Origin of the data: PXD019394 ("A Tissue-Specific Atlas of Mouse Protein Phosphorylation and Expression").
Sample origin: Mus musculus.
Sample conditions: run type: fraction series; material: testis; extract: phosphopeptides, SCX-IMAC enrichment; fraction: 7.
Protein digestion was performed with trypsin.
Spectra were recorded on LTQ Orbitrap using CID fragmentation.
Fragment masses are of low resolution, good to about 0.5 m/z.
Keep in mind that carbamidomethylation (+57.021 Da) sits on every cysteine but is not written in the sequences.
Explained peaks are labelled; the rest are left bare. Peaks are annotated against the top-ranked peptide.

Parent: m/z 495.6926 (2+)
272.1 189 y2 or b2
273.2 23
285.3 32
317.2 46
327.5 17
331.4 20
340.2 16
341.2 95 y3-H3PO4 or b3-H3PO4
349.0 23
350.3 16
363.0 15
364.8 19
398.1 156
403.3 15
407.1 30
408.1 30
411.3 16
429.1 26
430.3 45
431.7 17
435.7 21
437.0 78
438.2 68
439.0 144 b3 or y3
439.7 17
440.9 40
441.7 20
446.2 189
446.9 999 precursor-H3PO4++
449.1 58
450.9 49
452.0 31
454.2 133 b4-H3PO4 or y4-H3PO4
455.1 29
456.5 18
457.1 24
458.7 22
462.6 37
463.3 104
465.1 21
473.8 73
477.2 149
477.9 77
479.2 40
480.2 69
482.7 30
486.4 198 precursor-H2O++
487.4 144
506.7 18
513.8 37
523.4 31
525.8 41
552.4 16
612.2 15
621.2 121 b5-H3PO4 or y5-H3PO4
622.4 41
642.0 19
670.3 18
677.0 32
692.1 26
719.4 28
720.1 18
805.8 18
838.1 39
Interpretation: DRS(ph)LS(ph)PR
Estimated probability: 95%
Theoretical neutral mass: 989.3733 Da; Precursor error: -2.7 ppm; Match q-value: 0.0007; From protein: Membrane-associated guanylate kinase, WW and PDZ domain-containing protein 3 (Magi3, Q9EQJ9); Species: Mus musculus